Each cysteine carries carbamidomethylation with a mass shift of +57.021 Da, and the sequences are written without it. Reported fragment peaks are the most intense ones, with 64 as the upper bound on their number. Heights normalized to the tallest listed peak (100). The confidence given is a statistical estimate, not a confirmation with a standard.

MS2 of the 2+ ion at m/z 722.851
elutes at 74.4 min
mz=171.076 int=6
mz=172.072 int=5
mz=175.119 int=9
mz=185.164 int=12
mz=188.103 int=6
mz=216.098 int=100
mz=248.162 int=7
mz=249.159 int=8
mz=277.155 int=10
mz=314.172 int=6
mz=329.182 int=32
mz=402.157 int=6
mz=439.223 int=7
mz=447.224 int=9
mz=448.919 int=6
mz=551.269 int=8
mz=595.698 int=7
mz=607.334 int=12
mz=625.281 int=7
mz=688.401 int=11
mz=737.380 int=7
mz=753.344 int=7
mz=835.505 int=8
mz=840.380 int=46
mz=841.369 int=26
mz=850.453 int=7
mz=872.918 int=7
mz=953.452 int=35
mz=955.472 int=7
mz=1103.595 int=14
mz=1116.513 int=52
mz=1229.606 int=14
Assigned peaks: 216.098 -> b2, 1116.513 -> y9, 840.380 -> y7, 953.452 -> y8, 329.182 -> b3, 1229.606 -> y10, 277.155 -> int IY, 249.159 -> int IY-CO, 625.281 -> y5, 439.223 -> y3, 753.344 -> y6, 188.103 -> a2
First choice: TNIYISQGEYEK
Assignment confidence: very high
PTMs: none | Theoretical neutral mass: 1443.6882 Da | Protein: Uncharacterized protein (aq_809, O66992) | Location: 173-184 | Species: Aquifex aeolicus | Cleavage: one end was not made by the enzyme

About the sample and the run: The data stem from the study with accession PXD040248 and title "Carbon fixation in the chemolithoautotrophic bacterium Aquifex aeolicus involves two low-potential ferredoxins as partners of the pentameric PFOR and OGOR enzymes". This sample is of Aquifex aeolicus origin. Sample details: strain: VF5; material: cells; medium: SME mineral medium with thiosulfate under H2/CO2; time: late exponential phase; extract: total protein extract (5% SDS), S-Trap digestion. The digest was prepared with trypsin. Setup: Q Exactive, HCD.